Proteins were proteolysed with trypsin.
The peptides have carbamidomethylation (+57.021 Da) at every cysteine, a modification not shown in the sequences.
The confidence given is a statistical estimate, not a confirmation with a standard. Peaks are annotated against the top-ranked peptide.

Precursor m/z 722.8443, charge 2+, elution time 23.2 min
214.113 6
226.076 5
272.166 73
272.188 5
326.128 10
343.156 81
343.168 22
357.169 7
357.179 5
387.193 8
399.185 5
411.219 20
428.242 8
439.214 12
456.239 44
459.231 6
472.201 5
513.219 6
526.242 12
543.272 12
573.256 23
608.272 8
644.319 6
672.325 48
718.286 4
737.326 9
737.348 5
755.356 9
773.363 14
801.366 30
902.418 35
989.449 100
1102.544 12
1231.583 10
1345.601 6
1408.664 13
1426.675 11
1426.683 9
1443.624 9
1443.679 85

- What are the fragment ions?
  [(272.17, "y2+"), (387.19, "y3+"), (573.26, "y5+"), (672.33, "y6+"), (801.37, "y7+"), (902.42, "y8+"), (989.45, "y9+"), (1102.54, "y10+"), (1231.58, "y11+"), (1345.60, "y12+"), (214.11, "b2+"), (343.16, "b3+"), (456.24, "b4+"), (543.27, "b5+"), (644.32, "b6+"), (773.36, "b7+"), (326.13, "b3-NH3+"), (439.21, "b4-NH3+"), (526.24, "b5-NH3+"), (755.36, "b7-H2O+")]

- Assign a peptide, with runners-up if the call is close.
  VNEISTEVDADPR
Posterior probability: 99%

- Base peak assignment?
  m/z 989.449 is assigned as y9+, that is, the last 9 residues (STEVDADPR), charge 1+.